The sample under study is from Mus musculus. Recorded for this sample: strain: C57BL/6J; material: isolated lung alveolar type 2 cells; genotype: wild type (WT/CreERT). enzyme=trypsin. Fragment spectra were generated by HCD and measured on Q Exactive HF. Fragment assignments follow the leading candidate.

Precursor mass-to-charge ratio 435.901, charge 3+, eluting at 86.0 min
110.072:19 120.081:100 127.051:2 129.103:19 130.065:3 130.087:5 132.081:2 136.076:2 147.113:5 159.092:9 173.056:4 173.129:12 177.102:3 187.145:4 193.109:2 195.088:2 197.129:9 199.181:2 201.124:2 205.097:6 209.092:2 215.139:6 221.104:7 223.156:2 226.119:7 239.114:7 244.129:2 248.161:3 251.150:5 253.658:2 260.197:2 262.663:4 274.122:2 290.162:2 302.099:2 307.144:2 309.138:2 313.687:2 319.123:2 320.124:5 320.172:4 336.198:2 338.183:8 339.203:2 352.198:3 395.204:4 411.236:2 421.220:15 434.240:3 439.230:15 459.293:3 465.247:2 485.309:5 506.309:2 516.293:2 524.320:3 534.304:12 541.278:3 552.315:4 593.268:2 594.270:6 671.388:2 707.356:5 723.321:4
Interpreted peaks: y1 (147.11), y2 (248.16), y3 (434.24), y4 (594.27), y5 (707.36), y1-18 (129.10), y1-17 (130.09), a2 (215.14), imm(W) (159.09)
Call: ELLDKIC[Carbamidomethyl]WTK (confidence 90%)
Bond coverage: 5 of 9; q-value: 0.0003; Organism: Mus musculus; Precursor neutral mass: 1304.681 Da